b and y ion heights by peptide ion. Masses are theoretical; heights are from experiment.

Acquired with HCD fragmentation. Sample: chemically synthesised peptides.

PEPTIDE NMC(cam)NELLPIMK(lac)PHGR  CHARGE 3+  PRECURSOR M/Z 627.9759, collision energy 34
    [175.12,21] (y1)
    [232.14,7] (y2)
    [233.63,4] (y4++)
    [246.09,8] (b2)
    [369.20,3] (y3)
    [399.21,3] (y6++)
    [455.75,2] (y7++)
    [466.25,55] (y4)
    [504.28,29] (y8++)
    [560.82,4] (y9++)
    [666.37,19] (y5)
    [797.41,44] (y6)
    [910.49,12] (y7)
    [1007.55,100] (y8)
    [1120.63,11] (y9)
    [1233.71,5] (y10)

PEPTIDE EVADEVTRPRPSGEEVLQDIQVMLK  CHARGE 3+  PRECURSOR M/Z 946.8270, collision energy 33
    [147.11,17] (y1)
    [229.12,5] (b2)
    [260.20,16] (y2)
    [300.16,1] (b3)
    [391.24,14] (y3)
    [415.18,1] (b4)
    [490.31,7] (y4)
    [544.22,1] (b5)
    [577.30,2] (b10++)
    [618.36,3] (y5)
    [669.34,1] (b12++)
    [697.85,1] (b13++)
    [731.45,6] (y6)
    [762.38,4] (b14++)
    [826.90,10] (b15++)
    [876.43,24] (b16++)
    [900.44,3] (b8)
    [932.97,17] (b17++)
    [970.02,2] (y17++)
    [974.53,1] (y8)
    [997.00,11] (b18++)
    [997.49,10] (b9)
    [1054.52,100] (b19++)
    [1111.06,28] (b20++)
    [1153.60,3] (b10)
    [1175.09,55] (b21++)
    [1224.62,24] (b22++)
    [1290.14,25] (b23++)
    [1305.68,3] (y23++)
    [1337.68,1] (b12)
    [1346.68,8] (b24++)

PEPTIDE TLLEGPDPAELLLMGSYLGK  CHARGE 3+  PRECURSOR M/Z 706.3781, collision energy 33
    [147.11,70] (y1)
    [204.13,44] (y2)
    [215.14,63] (b2)
    [317.22,40] (y3)
    [624.34,84] (y6)
    [726.37,18] (b7)
    [755.38,100] (y7)
    [868.46,84] (y8)
    [981.54,30] (y9)
    [1023.50,56] (b10)
    [1136.58,41] (b11)

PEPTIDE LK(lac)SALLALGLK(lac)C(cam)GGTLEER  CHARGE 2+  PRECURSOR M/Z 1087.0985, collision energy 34
    [175.12,99] (y1)
    [304.16,56] (y2)
    [314.21,100] (b2)
    [401.24,38] (b3)
    [433.20,16] (y3)
    [472.28,51] (b4)
    [585.36,29] (b5)
    [761.38,34] (y7)
    [1291.63,65] (y11)

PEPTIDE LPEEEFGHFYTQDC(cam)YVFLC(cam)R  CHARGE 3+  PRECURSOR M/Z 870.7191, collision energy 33
    [175.12,82] (y1)
    [211.14,28] (b2)
    [335.15,28] (y2)
    [340.19,20] (b3)
    [448.23,47] (y3)
    [469.23,8] (b4)
    [470.21,26] (b8++)
    [543.75,11] (b9++)
    [595.30,100] (y4)
    [694.37,82] (y5)
    [797.35,7] (b13++)
    [802.36,9] (b7)
    [857.43,58] (y6)
    [877.36,9] (b14++)
    [939.42,17] (b8)
    [1017.46,76] (y7)
    [1086.49,16] (b9)
    [1132.49,72] (y8)
    [1135.99,7] (y17++)
    [1200.51,14] (y18++)
    [1249.55,21] (b10)
    [1260.55,40] (y9)
    [1361.60,59] (y10)
    [1524.66,39] (y11)
    [1671.73,25] (y12)

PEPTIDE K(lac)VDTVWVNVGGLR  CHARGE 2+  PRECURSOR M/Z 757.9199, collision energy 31
    [175.12,96] (y1)
    [288.20,2] (y2)
    [300.19,69] (b2)
    [345.22,5] (y3)
    [401.21,2] (b6++)
    [402.25,32] (y4)
    [415.22,22] (b3)
    [450.76,2] (y8++)
    [500.29,16] (y9++)
    [501.31,5] (y5)
    [507.77,4] (b8++)
    [516.27,26] (b4)
    [557.30,34] (b9++)
    [614.32,3] (b11++)
    [615.36,27] (y6)
    [670.86,4] (b12++)
    [714.43,50] (y7)
    [801.41,1] (b6)
    [900.51,100] (y8)
    [999.57,30] (y9)
    [1100.62,19] (y10)
    [1113.59,1] (b9)
    [1170.62,4] (b10)
    [1215.65,70] (y11)
    [1314.72,9] (y12)

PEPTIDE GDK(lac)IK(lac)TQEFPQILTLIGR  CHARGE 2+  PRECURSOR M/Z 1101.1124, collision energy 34
    [173.06,3] (b2)
    [175.12,28] (y1)
    [232.14,28] (y2)
    [345.22,9] (y3)
    [373.17,100] (b3)
    [458.31,10] (y4)
    [486.26,18] (b4)
    [559.36,19] (y5)
    [672.44,18] (y6)
    [686.37,12] (b5)
    [785.52,5] (y7)
    [1010.64,90] (y9)
    [1157.70,47] (y10)
    [1286.75,35] (y11)
    [1414.81,31] (y12)
    [1515.85,67] (y13)
    [1715.97,39] (y14)

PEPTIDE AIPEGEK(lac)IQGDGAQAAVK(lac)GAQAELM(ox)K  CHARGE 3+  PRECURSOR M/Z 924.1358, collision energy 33
    [147.11,48] (y1)
    [185.13,17] (b2)
    [294.15,30] (y2)
    [407.23,35] (y3)
    [536.27,20] (y4)
    [607.31,20] (y5)
    [769.38,24] (b15++)
    [797.40,19] (b7)
    [806.41,17] (y7)
    [854.43,38] (b17++)
    [863.43,100] (y8)
    [910.49,33] (b8)
    [1063.55,71] (y9)
    [1162.61,52] (y10)
    [1233.65,21] (y11)

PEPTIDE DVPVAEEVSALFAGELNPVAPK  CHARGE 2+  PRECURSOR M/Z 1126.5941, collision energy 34
    [147.11,29] (y1)
    [215.10,7] (b2)
    [244.17,100] (y2)
    [312.16,31] (b3)
    [315.20,48] (y3)
    [411.22,11] (b4)
    [414.27,5] (y4)
    [482.26,11] (b5)
    [511.32,79] (y5)
    [611.30,10] (b6)
    [625.37,16] (y6)
    [738.45,14] (y7)
    [740.35,26] (b7)
    [839.41,13] (b8)
    [924.51,23] (y9)
    [995.55,21] (y10)
    [1142.62,26] (y11)
    [1255.70,22] (y12)
    [1413.77,10] (y14)

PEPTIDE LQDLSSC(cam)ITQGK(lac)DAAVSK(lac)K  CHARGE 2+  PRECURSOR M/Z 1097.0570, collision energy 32
    [147.11,27] (y1)
    [242.15,11] (b2)
    [347.23,21] (y2)
    [357.18,32] (b3)
    [434.26,52] (y3)
    [524.29,5] (y9++)
    [533.33,32] (y4)
    [557.29,7] (b5)
    [604.37,13] (y5)
    [675.40,6] (y6)
    [790.43,12] (y7)
    [830.90,13] (b15++)
    [1047.57,100] (y9)
    [1146.55,4] (b10)
    [1175.63,20] (y10)
    [1276.67,37] (y11)
    [1389.76,5] (y12)

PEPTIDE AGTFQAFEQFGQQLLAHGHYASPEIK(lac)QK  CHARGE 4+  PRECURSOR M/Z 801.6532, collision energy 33
    [129.07,23] (b2)
    [147.11,16] (y1)
    [230.11,47] (b3)
    [275.17,26] (y2)
    [377.18,22] (b4)
    [379.20,4] (y9+++)
    [407.74,27] (y6++)
    [451.25,6] (y7++)
    [475.29,74] (y3)
    [505.24,21] (b5)
    [550.96,4] (y14+++)
    [576.28,21] (b6)
    [588.37,35] (y4)
    [636.83,5] (y10++)
    [665.34,10] (y11++)
    [693.03,10] (y18+++)
    [723.35,11] (b7)
    [733.87,44] (y12++)
    [742.06,9] (y19+++)
    [769.39,46] (y13++)
    [814.47,96] (y6)
    [825.93,50] (y14++)
    [852.39,15] (b8)
    [876.78,4] (y22+++)
    [882.48,61] (y15++)
    [900.46,13] (y23+++)
    [901.50,62] (y7)
    [910.44,6] (b25+++)
    [946.50,39] (y16++)
    [966.47,5] (b18++)
    [972.54,58] (y8)
    [980.45,18] (b9)
    [1010.53,19] (y17++)
    [1039.04,100] (y18++)
    [1112.58,68] (y19++)
    [1127.52,4] (b10)
    [1135.60,46] (y9)
    [1176.61,30] (y20++)
    [1241.13,26] (y21++)
    [1272.66,16] (y10)
    [1314.66,12] (y22++)
    [1329.68,43] (y11)
    [1350.18,6] (y23++)
    [1466.74,26] (y12)
    [1537.78,13] (y13)
    [1650.86,10] (y14)

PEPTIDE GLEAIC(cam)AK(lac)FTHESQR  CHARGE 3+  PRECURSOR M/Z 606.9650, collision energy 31
    [171.11,100] (b2)
    [175.12,30] (y1)
    [300.16,29] (b3)
    [303.18,5] (y2)
    [328.66,4] (y5++)
    [371.19,34] (b4)
    [379.18,7] (y6++)
    [390.21,24] (y3)
    [452.72,8] (y7++)
    [484.28,5] (b5)
    [519.25,26] (y4)
    [552.78,31] (y8++)
    [582.29,4] (b10++)
    [588.29,64] (y9++)
    [644.31,3] (b6)
    [656.31,35] (y5)
    [757.36,41] (y6)
    [760.37,1] (y12++)
    [904.43,47] (y7)
    [1104.54,18] (y8)
    [1163.58,3] (b10)
    [1175.58,28] (y9)